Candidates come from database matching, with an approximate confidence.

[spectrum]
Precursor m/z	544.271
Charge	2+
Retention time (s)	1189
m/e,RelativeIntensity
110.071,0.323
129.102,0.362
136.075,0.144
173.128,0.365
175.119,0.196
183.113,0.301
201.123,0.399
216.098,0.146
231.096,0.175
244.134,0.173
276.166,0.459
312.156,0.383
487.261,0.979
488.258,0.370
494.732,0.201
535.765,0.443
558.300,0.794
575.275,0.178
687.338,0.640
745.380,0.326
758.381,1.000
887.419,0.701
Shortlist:
* VTEAEAPQSR - 99%
Molecular formula: C44H74N14O18
Monoisotopic mass: 1086.5306 Da
Share of listed intensity explained: 74%
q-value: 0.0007
Protein: HECT-domain (Ubiquitin-transferase) domain-containing protein (BN1205_085020, V4ZFJ6)
Position in protein: 2728-2737
Observed mass: 1086.527 Da
Order not fixed by the main ion series: P7-S9
What each peak is:
- a2, 173.128
- y1, 175.119
- b2-H2O, 183.113
- b2, 201.123
- internal QS, 216.098
- internal TE, 231.096
- b3-H2O, 312.156
- y4, 487.261
- y9(2+), 494.732
- p-NH3(2+), 535.765
- y5, 558.300
- y6, 687.338
- y7, 758.381
- y8, 887.419

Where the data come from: The material is from Toxoplasma gondii RH. About 2 billion tachyzoites given 150 µM biotin for 24 h, lysed in RIPA, streptavidin magnetic bead enrichment, on-bead trypsin digestion, C18 desalting; nano-UPLC C18 30-min gradient, Q Exactive DDA top-20 HCD, positive mode. Sample conditions: strain: RH Δku80 TATi; material: tachyzoites; treatment: biotin; dose: 150 µM; time: 24 h; medium: ED1 medium in human foreskin fibroblasts; extract: streptavidin pulldown. Digestion was done with trypsin. The experiment used Q Exactive as its mass spectrometer.